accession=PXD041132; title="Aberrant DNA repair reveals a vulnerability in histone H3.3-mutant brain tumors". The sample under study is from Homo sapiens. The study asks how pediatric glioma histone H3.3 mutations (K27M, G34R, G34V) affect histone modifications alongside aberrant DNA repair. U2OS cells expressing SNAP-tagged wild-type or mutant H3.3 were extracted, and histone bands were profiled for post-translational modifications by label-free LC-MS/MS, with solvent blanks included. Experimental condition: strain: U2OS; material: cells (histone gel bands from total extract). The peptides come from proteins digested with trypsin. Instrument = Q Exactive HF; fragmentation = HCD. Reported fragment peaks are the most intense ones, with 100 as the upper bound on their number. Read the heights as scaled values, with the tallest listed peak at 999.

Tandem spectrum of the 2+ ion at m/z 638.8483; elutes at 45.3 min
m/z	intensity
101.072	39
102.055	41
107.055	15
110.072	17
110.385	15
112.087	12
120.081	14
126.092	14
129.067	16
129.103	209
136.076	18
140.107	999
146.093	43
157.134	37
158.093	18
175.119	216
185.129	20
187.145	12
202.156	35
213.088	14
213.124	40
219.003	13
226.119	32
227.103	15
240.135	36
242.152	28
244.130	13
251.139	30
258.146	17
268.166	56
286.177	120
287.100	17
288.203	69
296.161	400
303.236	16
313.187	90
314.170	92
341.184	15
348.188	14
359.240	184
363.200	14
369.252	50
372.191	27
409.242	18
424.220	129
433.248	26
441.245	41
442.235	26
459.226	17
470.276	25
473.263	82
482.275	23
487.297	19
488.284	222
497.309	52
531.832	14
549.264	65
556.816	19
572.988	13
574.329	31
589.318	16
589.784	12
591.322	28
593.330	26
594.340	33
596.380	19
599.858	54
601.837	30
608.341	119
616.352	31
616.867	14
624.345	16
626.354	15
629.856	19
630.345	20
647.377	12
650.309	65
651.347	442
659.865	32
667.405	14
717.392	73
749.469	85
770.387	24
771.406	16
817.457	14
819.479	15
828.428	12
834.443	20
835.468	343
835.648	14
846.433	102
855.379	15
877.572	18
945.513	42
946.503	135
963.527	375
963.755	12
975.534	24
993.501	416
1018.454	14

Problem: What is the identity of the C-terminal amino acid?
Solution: The residue is arginine (R).

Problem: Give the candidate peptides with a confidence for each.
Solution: EK(prop)QK(prop)YEALR
Conf.: high

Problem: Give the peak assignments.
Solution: 175.119 [y1]; 288.203 [y2]; 359.240 [y3]; 488.284 [y4]; 651.347 [y5]; 835.468 [y6]; 963.527 [y7]; 574.329 [y8++]; 314.170 [b2]; 442.235 [b3]; 626.354 [b4]; 158.093 [y1-NH3]; 470.276 [y4-H2O]; 817.457 [y6-H2O]; 945.513 [y7-H2O]; 946.503 [y7-NH3]; 473.263 [y7-H2O++]; 296.161 [b2-H2O]; 424.220 [b3-H2O]; 608.341 [b4-H2O]; 771.406 [b5-H2O]; 102.055 [a1]; 286.177 [a2]; 157.134 [int AL-CO]; 185.129 [int AL]; 313.187 [int K(prop)Q]; 497.309 [int K(prop)QK(prop)]; 101.072 [immonium Q]; 112.087 [immonium R-NH3]; 136.076 [immonium Y]